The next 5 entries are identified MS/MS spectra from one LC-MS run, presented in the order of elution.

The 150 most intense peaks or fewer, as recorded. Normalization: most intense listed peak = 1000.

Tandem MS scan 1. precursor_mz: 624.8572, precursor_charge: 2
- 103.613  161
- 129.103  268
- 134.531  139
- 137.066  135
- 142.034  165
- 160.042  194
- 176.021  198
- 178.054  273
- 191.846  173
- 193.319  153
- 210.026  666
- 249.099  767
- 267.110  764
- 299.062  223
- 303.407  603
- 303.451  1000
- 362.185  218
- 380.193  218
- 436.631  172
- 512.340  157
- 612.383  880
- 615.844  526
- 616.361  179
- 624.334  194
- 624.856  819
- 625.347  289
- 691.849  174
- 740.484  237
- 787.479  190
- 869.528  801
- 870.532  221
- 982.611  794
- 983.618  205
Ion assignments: y5 (612.383), parent^2 (624.856), y7 (869.528), y8 (982.611), b2-H2O (249.099), b2 (267.110), parent-H2O^2 (615.844), y6 (740.484), y7 13C (870.532), b3-H2O (362.185), b3 (380.193), y8 13C (983.618)
Peptide candidates: {"EHLEKPIQVR": "strong"}
Modifications: none | Elemental formula: C55H93N17O16 | Share of listed intensity explained: 53% | From protein: Uncharacterized protein, isoform A (Dvir\GJ23255, B4LZI6)

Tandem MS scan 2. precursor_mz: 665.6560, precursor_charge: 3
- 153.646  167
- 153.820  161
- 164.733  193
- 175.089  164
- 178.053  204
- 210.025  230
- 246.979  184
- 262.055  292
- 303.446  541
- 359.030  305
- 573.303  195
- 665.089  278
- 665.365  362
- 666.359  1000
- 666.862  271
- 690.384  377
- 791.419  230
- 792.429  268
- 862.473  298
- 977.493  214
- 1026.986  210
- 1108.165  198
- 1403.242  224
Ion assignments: y6 (690.384), y8 (862.473), y7 (791.419), y9 (977.493), b5 (573.303), a2 (175.089)
Peptide candidates: {"MAEKIMENADATSQEKAK": "strong"}
Modifications: none | Elemental formula: C81H139N23O31S2 | Share of listed intensity explained: 23% | From protein: Putative rRNA methyltransferase (Dvir\GJ15847, B4MA57)

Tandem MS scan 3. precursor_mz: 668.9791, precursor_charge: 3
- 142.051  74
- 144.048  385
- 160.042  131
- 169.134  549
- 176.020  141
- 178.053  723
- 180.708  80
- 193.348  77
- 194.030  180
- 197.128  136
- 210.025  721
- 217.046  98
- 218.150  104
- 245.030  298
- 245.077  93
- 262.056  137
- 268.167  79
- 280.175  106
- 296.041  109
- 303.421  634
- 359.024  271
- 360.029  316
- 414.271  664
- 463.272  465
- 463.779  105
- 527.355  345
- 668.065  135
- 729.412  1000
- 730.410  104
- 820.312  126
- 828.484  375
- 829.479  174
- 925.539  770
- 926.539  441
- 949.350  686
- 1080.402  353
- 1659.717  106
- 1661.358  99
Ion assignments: y7 (729.412), y9 (925.539), b9 (949.350), y4 (414.271), PV-CO internal (169.134), y9^2 (463.272), y9 13C (926.539), y8 (828.484), b10 (1080.402), y5 (527.355), PV internal (197.128), b8 (820.312), y9^2 13C (463.779), y7 13C (730.410), y2 (218.150), DE internal (245.077), PVA internal (268.167)
Peptide candidates: {"MKGDDGTDEMPVSDLPVAK": "strong"}
Modifications: none | Elemental formula: C83H137N21O32S2 | Share of listed intensity explained: 56% | From protein: procollagen-proline 4-dioxygenase (Dvir\GJ24502, B4LYM5)

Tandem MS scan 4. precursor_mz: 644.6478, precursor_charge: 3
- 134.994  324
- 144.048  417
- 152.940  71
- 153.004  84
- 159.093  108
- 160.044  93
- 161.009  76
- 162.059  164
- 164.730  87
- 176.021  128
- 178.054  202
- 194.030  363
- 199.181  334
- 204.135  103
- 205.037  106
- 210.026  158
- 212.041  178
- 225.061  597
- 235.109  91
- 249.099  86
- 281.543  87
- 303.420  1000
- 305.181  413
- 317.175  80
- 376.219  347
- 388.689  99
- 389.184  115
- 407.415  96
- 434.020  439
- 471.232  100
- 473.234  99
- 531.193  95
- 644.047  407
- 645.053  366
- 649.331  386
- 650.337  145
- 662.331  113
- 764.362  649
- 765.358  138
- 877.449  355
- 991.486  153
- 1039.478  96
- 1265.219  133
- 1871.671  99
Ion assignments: y7 (764.362), y3 (305.181), y6 (649.331), y8 (877.449), y4 (376.219), y9 (991.486), y6 13C (650.337), y7 13C (765.358), b7-NH3^2 (389.184), b6-NH3 (662.331), imm(W) (159.093), y2 (204.135), b8^2 (471.232), b7-H2O^2 (388.689), b2-NH3 (249.099)
Peptide candidates: {"QHKDGLDFNLDSWATGK": "strong"}
Modifications: none | Elemental formula: C85H126N24O28 | Share of listed intensity explained: 34% | From protein: RNA (guanine-9-)-methyltransferase domain-containing protein 1 (Dvir\GJ19902, B4LNI9)

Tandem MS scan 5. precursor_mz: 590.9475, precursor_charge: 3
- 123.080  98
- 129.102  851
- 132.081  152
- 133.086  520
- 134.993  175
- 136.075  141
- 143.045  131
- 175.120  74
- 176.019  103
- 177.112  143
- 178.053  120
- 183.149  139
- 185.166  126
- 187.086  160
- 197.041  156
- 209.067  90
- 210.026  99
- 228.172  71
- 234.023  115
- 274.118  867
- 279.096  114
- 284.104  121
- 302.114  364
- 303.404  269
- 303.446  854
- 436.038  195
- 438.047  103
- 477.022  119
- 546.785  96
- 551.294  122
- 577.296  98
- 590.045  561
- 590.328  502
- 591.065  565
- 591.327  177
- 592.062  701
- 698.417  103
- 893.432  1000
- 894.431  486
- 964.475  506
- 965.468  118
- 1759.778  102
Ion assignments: y7 (893.432), a2 (274.118), y8 (964.475), y7 13C (894.431), b2 (302.114), imm(Y) (136.075), y4 (551.294), b2-H2O (284.104), y9^2 (546.785), y1 (175.120)
Peptide candidates: {"DWYDVKAPNMFQTR": "strong"}
Modifications: none | Elemental formula: C80H115N21O23S | Share of listed intensity explained: 33% | From protein: Small ribosomal subunit protein eS1 (RpS3A, B4MEW8)

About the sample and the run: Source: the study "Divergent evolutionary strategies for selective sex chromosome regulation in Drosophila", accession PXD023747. Sampled organism(s): Drosophila virilis. The study asks how the dosage compensation complex selects X-chromosome binding sites in Drosophila virilis compared with D. melanogaster. FLAG-tagged virilis MSL2 was affinity-purified and its interacting proteins identified by label-free mass spectrometry against FLAG-only control pull-downs, with 4 biological replicates each. Sample conditions: treatment: FLAG pull-down of MSL2vir-FLAG; extract: anti-FLAG affinity purification, on-bead tryptic digest. The digest was prepared with trypsin. The spectra come from Q Exactive HF, and fragmentation was by HCD.